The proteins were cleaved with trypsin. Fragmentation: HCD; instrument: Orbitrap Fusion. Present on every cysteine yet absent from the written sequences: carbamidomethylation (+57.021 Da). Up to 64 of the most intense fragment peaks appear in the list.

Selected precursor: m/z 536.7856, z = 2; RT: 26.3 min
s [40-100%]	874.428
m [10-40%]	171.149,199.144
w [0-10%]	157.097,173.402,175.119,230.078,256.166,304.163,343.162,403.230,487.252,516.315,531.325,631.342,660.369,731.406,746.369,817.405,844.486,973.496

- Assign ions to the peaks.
  175.12	y1
304.16	y2
403.23	y3
516.32	y4
631.34	y5
746.37	y6
817.41	y7
874.43	y8
973.50	y9
487.25	y9^2
199.14	b2
256.17	b3
171.15	a2
157.10	internal VG
343.16	internal VGAD

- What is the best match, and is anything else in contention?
  VVGADDLVER, secure

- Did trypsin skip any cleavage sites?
  Missed sites: 0.

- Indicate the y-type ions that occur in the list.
  y1, y2, y3, y4, y5, y6, y7, y8 and y9.

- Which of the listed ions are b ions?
  b2 and b3.

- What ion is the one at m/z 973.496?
  It is y9 at m/z 973.496: the last 9 residues (VGADDLVER), charge 1+.